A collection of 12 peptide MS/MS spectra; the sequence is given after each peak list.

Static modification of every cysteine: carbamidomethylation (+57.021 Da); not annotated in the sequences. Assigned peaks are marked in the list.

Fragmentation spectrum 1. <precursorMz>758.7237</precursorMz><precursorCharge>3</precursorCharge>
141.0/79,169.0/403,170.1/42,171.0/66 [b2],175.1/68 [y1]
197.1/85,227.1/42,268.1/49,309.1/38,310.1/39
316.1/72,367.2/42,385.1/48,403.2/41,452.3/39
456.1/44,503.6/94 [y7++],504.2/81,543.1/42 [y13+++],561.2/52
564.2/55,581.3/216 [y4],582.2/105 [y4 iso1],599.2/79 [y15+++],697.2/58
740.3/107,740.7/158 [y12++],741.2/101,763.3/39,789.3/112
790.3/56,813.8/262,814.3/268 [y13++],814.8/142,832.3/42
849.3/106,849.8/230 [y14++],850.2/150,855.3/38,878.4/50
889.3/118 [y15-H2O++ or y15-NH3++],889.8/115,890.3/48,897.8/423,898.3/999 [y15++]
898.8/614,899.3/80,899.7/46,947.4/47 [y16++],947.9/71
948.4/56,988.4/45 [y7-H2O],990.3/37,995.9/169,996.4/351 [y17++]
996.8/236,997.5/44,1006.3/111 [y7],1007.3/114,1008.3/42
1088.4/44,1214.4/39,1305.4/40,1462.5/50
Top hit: LGLPVPAFSASLDYFDSYRR
Match confidence: 0.99
From protein: 6-phosphogluconate dehydrogenase, decarboxylating (Tery_1834, Q114I4); Position in protein: 416-435

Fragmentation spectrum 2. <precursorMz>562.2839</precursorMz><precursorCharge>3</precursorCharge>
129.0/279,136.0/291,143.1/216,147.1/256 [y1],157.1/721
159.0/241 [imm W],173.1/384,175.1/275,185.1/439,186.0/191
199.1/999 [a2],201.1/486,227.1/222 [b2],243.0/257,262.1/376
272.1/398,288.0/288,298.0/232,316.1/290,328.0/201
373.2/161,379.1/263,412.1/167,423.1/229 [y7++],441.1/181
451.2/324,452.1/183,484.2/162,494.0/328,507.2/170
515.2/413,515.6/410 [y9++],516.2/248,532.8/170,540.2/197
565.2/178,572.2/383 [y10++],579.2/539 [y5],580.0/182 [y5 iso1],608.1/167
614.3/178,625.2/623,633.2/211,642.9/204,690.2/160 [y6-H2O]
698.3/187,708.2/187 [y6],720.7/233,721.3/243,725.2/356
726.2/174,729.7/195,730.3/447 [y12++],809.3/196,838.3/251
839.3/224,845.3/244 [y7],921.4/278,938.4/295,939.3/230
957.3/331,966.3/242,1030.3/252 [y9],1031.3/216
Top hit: LLEWIGQHEPTM(ox)SK
Match confidence: 0.99
From protein: Glycosyl transferase, family 2 (Tery_3238, Q10ZH1); Position in protein: 52-65

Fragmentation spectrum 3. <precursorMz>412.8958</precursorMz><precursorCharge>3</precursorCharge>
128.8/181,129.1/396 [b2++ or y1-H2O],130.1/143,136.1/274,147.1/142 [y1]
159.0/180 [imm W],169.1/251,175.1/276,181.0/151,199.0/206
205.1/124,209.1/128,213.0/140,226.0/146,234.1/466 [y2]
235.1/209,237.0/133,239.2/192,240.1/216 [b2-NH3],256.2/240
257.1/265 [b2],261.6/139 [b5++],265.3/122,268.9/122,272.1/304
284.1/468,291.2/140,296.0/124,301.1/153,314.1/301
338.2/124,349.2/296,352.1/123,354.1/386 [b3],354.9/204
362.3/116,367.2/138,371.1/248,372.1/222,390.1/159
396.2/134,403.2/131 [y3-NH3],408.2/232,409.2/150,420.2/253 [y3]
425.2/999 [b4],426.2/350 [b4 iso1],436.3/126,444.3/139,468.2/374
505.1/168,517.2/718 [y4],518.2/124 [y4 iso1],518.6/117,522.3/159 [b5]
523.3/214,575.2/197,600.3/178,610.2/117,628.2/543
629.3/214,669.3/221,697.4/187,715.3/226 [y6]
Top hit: KQPAPPTPWSK
Match confidence: 0.99
From protein: Carboxysome assembly protein CcmM (Tery_3849, Q10XY3); Position in protein: 5-15

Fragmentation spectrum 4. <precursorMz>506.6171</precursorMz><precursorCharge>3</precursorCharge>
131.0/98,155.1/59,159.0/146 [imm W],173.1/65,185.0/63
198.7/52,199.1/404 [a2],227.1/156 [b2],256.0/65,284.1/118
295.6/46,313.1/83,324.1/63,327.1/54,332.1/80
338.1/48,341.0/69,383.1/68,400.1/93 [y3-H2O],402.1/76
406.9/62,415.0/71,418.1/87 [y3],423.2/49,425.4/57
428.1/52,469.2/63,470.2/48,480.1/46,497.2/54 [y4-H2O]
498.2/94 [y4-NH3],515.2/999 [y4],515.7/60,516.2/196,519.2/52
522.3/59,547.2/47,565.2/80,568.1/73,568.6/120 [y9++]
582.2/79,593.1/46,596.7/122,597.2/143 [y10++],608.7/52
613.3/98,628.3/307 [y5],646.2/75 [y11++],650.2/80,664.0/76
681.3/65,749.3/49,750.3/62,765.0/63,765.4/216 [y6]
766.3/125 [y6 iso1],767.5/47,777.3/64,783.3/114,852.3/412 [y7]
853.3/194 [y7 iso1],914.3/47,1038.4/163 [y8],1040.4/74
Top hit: LIVGPWSHIPWGR
Match confidence: 0.99
From protein: Peptidase S15 (Tery_0437, Q119C8); Position in protein: 270-282

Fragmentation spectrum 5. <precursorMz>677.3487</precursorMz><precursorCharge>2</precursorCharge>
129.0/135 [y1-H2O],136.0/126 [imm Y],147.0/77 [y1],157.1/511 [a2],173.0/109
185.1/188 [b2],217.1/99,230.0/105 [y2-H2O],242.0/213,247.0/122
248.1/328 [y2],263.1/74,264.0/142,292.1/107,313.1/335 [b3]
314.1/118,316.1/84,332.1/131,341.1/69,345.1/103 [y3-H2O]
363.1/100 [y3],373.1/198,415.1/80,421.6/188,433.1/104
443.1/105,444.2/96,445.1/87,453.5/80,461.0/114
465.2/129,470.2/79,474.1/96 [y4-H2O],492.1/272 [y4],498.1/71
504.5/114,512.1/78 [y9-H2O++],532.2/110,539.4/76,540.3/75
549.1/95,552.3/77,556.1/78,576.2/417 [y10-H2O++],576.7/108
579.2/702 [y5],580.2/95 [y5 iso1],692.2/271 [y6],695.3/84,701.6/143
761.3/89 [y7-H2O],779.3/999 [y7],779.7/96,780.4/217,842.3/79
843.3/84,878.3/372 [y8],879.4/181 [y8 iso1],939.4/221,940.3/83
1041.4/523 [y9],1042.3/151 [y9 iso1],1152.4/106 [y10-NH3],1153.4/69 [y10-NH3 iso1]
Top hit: ALQYVSLSEDTK
Match confidence: 0.99
From protein: Glutamate dehydrogenase (Tery_4311, Q10WR8); Position in protein: 16-27

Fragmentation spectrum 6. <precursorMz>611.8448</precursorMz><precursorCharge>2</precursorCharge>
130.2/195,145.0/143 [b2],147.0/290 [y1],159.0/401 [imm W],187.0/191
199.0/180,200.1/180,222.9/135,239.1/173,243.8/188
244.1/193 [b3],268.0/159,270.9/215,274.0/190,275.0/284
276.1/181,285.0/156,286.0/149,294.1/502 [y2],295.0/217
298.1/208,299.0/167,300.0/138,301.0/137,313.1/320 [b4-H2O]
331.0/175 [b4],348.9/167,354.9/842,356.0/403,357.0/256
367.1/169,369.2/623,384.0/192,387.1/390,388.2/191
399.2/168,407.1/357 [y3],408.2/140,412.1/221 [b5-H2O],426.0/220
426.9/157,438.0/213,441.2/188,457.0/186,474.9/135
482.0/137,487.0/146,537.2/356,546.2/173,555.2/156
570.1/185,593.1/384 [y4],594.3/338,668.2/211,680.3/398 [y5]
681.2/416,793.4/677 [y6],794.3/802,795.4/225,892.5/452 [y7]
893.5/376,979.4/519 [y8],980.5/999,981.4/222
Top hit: SGVSVLSWLFK
Match confidence: 0.99
From protein: Uncharacterized protein (Tery_1888, Q114D0); Position in protein: 92-102

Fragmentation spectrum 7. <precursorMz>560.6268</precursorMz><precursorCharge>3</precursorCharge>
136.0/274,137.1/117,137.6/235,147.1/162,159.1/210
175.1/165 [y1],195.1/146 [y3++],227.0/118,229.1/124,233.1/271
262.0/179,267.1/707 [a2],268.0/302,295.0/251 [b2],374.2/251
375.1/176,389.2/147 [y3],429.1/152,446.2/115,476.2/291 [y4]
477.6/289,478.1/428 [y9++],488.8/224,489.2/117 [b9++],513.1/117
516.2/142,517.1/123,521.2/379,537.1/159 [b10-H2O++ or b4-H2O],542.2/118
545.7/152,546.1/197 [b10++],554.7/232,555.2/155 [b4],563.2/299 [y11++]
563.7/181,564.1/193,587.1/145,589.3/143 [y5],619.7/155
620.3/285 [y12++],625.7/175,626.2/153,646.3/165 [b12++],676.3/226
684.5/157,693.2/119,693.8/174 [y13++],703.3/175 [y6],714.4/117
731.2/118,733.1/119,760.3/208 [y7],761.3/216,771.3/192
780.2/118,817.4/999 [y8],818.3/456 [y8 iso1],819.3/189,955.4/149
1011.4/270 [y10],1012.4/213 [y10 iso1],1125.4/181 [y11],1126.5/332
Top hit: FFFINGHGGNISTLR
Match confidence: 0.99
From protein: Creatininase (Tery_2901, Q110K5); Position in protein: 104-118

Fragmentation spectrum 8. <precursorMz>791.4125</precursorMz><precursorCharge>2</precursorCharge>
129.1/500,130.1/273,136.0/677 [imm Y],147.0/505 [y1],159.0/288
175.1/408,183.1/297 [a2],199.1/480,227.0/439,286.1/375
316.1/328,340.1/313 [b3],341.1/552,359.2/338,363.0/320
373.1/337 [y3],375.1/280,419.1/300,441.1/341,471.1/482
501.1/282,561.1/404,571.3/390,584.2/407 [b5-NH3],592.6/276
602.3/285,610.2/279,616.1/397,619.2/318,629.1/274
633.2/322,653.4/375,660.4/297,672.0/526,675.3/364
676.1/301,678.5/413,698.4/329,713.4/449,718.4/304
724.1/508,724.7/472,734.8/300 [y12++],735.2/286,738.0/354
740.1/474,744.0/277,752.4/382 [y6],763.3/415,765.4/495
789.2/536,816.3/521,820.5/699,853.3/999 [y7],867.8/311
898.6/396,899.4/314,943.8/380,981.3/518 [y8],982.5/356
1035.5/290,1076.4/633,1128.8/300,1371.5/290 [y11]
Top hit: LPENFQTSEYLLK
Match confidence: 0.99
From protein: Acetyl-coenzyme A carboxylase carboxyl transferase subunit beta (accD, Q111F1); Position in protein: 247-259

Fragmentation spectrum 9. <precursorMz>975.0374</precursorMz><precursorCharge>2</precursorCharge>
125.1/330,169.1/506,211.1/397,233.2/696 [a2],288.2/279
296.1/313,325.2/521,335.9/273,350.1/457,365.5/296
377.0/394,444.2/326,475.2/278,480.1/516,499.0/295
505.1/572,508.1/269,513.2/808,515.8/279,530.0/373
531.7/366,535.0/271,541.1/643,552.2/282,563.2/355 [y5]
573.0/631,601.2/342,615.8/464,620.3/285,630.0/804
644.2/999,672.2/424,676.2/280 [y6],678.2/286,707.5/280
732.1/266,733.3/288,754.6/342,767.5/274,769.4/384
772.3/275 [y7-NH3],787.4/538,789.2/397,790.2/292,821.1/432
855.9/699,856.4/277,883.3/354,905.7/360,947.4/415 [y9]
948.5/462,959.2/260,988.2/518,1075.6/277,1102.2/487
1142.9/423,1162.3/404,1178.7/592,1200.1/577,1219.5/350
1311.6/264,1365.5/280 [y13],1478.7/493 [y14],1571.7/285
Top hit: M(ox)LPIIFSLAGTILSEAEK
Match confidence: 0.90
From protein: beta-N-acetylhexosaminidase (Tery_3725, Q10Y93); Position in protein: 1-18

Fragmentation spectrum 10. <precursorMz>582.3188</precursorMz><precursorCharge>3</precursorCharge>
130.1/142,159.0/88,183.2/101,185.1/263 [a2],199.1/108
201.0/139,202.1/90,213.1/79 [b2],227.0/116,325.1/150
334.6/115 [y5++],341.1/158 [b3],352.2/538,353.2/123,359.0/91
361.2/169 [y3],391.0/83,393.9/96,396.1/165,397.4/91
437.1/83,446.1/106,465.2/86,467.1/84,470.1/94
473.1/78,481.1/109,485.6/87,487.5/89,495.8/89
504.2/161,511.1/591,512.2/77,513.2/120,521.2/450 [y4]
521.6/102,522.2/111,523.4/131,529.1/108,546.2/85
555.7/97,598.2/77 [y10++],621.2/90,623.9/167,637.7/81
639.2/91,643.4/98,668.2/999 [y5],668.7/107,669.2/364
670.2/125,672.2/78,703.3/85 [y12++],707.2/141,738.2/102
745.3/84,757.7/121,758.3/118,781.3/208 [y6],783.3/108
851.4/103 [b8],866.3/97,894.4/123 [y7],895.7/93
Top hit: VIQPLNADLLFCVSR
Match confidence: 0.99
From protein: Uncharacterized protein (Tery_3104, Q10ZT7); Position in protein: 40-54

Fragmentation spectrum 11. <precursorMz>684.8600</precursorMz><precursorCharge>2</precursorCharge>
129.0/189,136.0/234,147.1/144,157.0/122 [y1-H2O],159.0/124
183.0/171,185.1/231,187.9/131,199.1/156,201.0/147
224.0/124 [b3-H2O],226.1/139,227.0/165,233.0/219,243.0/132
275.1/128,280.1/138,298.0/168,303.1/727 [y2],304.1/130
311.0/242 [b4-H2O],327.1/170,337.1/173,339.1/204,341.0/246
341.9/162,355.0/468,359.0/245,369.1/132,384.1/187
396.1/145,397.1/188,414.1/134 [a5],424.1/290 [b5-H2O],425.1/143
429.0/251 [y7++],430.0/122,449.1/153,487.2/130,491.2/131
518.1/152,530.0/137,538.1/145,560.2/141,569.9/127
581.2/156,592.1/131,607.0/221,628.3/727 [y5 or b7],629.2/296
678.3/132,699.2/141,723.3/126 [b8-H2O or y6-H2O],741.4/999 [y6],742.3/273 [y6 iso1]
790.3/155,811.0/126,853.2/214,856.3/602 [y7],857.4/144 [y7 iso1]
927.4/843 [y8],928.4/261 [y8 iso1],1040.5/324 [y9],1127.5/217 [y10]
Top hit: SGPSLADLPIDQR
Match confidence: 0.99
From protein: Methionine synthase (Tery_2492, Q111X5); Position in protein: 653-665

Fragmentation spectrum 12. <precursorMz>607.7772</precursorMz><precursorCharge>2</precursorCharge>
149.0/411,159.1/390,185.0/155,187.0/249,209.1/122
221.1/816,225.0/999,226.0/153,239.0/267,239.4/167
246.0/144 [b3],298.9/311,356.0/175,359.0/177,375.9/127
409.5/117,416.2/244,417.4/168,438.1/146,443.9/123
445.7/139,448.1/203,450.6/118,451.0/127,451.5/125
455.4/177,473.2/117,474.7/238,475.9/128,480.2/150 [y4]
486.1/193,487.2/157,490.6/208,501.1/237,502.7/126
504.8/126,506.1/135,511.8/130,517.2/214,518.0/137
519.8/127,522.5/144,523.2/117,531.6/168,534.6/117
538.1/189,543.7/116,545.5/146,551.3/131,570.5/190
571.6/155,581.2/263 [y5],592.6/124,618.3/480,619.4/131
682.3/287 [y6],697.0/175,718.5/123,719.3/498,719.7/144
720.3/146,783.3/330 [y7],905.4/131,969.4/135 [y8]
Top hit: TGSWTTTSAM(ox)R
Match confidence: 0.90
From protein: GTP cyclohydrolase 1 (folE, Q10VY5); Position in protein: 178-188

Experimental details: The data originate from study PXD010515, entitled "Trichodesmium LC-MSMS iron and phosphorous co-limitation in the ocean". Source species: Trichodesmium erythraeum IMS101. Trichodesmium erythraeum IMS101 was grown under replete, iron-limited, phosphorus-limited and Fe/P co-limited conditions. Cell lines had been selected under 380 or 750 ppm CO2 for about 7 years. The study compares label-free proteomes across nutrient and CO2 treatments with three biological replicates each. Experimental condition: strain: IMS101. Protease for the digest: trypsin. Instrument = Orbitrap Fusion. Fragment masses are of low resolution, good to about 0.5 m/z.